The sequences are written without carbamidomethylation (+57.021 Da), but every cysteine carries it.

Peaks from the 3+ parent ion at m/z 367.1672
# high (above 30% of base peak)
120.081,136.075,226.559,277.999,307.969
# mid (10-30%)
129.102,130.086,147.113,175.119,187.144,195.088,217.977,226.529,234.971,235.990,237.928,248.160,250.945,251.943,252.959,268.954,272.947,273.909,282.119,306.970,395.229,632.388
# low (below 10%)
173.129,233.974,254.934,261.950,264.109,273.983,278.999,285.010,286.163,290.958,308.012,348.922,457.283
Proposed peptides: {"GHSMEYFTK": 0.98}
Modifications: none
Calculated mass: 1098.4804 Da
Precursor error: -0.6 ppm
Explained intensity: 28%
Measured neutral mass: 1098.480 Da
Order not shown by the fragments: G1-H2, M4-Y6
Fragment annotation: 136.075 [Imm-Y], 120.081 [Imm-F], 129.102 [y(1)-18], 147.113 [y(1)], 282.119 [b(3)], 248.160 [y(2)], 195.088 [b(2)], 130.086 [y(1)-17], 395.229 [y(3)], 264.109 [b(3)-18]

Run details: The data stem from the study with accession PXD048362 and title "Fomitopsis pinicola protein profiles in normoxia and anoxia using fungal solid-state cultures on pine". Species: Fomitopsis pinicola. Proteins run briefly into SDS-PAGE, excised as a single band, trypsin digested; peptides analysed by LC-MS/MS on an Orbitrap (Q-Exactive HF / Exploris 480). Peptides were generated by digestion with trypsin. The mass spectrometer was Orbitrap Exploris 480.